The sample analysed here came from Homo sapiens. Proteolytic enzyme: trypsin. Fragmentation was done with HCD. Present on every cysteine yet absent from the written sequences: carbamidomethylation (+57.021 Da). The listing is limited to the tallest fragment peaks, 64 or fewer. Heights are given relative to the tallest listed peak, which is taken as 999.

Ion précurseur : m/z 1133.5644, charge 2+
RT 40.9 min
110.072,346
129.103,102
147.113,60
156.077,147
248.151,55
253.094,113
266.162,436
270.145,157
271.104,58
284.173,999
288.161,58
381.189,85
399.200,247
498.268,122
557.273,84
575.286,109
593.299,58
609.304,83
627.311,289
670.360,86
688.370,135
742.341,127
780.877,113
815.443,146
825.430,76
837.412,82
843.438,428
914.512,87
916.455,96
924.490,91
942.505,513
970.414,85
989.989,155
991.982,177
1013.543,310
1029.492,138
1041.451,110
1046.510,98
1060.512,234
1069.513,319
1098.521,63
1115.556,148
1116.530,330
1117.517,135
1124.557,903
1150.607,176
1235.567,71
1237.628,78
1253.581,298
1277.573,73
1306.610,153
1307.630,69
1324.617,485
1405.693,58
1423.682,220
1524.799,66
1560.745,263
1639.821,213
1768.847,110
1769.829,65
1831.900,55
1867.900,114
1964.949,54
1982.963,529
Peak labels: [(147.113, "y1 +K"), (284.173, "y2 +H"), (399.200, "y3 +D"), (498.268, "y4 +V"), (627.311, "y5 +E"), (742.341, "y6 +D"), (1029.492, "y9 +SSL"), (1116.530, "y10 +S"), (1253.581, "y11 +H"), (1324.617, "y12 +A"), (1423.682, "y13 +V"), (1560.745, "y14 +H"), (780.877, "y14++"), (837.412, "y15++ +L"), (1831.900, "y17 +GT"), (916.455, "y17++"), (989.989, "y18++ +F"), (288.161, "b3 +STV"), (593.299, "b6 +FGT"), (843.438, "b8 +LH"), (942.505, "b9 +V"), (1013.543, "b10 +A"), (1150.607, "b11 +H"), (1237.628, "b12 +S"), (1524.799, "b15 +SSL"), (1639.821, "b16 +D"), (1768.847, "b17 +E"), (1982.963, "b19 +VD"), (991.982, "b19++"), (1060.512, "b20++ +H"), (129.103, "y1-H2O"), (266.162, "y2-H2O"), (381.189, "y3-H2O"), (609.304, "y5-H2O"), (1098.521, "y10-H2O"), (1235.567, "y11-H2O"), (1306.610, "y12-H2O"), (1405.693, "y13-H2O"), (270.145, "b3-H2O"), (575.286, "b6-H2O"), (688.370, "b7-H2O"), (825.430, "b8-H2O"), (924.490, "b9-H2O"), (1964.949, "b19-H2O"), (815.443, "a8"), (914.512, "a9"), (1124.557, "parent-H2O++"), (253.094, "internal DH"), (110.072, "Imm-H")]
Possible identities:
* STVFGTLHVAHSSSLDEVDHK (99%)
Mods: none
Elemental formula: C98H152N28O34
Calculated mass: 2265.1026 Da
Precursor mass error: +5.1 ppm
Bonds covered: 15 of 20